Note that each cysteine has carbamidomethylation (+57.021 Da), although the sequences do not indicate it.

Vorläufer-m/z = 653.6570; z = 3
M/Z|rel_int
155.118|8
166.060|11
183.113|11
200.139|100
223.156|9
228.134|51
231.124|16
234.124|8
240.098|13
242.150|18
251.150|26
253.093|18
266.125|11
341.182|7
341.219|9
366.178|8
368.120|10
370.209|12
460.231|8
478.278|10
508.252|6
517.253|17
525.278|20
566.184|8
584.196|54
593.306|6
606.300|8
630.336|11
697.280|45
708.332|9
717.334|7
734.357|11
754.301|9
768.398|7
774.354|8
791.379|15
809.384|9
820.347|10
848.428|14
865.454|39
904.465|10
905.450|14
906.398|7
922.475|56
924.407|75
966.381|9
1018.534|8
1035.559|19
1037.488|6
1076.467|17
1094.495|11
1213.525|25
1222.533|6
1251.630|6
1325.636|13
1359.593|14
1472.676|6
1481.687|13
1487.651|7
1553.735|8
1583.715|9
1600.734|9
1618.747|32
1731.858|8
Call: NIIHDDTDLGPDKHQQL (0.99)
Mods: none | Matched intensity: 64% | Species: Caenorhabditis elegans | Observed mass: 1957.949 Da | Stretches of unproven order: N1-I2, D12-K13, H14-L17
What each peak is: 525.28 = y4, 768.40 = y6 +DK, 865.45 = y7 +P, 922.48 = y8 +G, 1035.56 = y9 +L, 1251.63 = y11 +TD, 1481.69 = y13 +DD, 1618.75 = y14 +H, 228.13 = b2 +NI, 341.22 = b3 +I, 478.28 = b4 +H, 593.31 = b5 +D, 708.33 = b6 +D, 809.38 = b7 +T, 924.41 = b8 +D, 1037.49 = b9 +L, 242.15 = y2-H2O, 370.21 = y3-H2O, 508.25 = y4-NH3, 848.43 = y7-NH3, 904.47 = y8-H2O, 905.45 = y8-NH3, 1018.53 = y9-NH3, 1600.73 = y14-H2O, 906.40 = b8-H2O, 1553.74 = b14-H2O, 200.14 = a2, 223.16 = internal IH-CO, 251.15 = internal IH, 253.09 = internal HD, 266.13 = internal HQ, 341.18 = internal PDK, 366.18 = internal IHD, 368.12 = internal HDD, 606.30 = internal PDKHQ, 734.36 = internal PDKHQQ

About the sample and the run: Material from Caenorhabditis elegans was analysed. The study asks whether the disordered C-terminal domain of the synaptonemal complex protein SYP-4 carries phosphorylation sites that regulate meiotic crossovers in C. elegans. HA-tagged SYP-4 was immunoprecipitated from meiotic nuclei of synchronised young adults (three biological replicates; two trypsin-digested, one chymotrypsin-digested) and analysed for phosphosites. There are no treatment or genotype comparisons. Recorded for this sample: strain: syp-4::ha(ie29); gfp::cosa-1(meIs8); genotype: HA-tagged SYP-4, GFP-tagged COSA-1; material: meiotic nuclei from germline; time: young adult (48 hours after L1); medium: peptone-enriched nematode growth medium with E. coli OP50; treatment: bait: anti-HA antibody (SYP-4::HA); extract: anti-HA immunoprecipitation, in-gel digestion. The digest was prepared with chymotrypsin.